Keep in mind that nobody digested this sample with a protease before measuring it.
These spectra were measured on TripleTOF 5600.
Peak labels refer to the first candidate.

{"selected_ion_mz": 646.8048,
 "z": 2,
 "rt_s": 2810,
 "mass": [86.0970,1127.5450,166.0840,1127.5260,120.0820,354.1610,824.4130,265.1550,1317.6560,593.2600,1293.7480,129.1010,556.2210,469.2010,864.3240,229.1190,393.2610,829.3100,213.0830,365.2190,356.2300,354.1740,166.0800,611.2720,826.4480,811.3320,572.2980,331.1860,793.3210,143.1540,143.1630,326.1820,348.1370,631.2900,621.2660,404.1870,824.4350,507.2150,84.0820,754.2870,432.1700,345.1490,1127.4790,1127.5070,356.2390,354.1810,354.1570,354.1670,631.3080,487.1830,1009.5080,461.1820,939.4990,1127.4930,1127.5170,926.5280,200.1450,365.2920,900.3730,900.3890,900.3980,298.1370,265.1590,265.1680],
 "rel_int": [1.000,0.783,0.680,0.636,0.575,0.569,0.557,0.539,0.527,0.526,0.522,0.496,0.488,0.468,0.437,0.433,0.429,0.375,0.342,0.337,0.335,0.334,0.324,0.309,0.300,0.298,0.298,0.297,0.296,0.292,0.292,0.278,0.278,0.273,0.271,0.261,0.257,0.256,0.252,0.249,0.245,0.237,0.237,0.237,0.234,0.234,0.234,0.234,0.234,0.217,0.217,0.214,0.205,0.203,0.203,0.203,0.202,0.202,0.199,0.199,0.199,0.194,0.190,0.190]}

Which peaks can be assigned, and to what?
166.08: y1 | 265.16: y2 | 824.41: y8 | 354.17: b3 | 469.20: b4 | 556.22: b5 | 829.31: b8 | 900.37: b9 | 1127.53: b11 | 754.29: b7-H2O | 213.08: a2 | 356.23: internal GAKV | 84.08: imm. K-NH3 | 86.10: imm. L/I | 120.08: imm. F

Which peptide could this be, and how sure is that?
(pyro)-QELDSTDGAKVF (prob. 99%)

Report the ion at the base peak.
That peak, m/z 86.0970, is imm. L/I: the immonium ion of leucine or isoleucine.

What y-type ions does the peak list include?
y1, y2 and y8.

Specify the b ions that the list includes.
b3, b4, b5, b8, b9 and b11.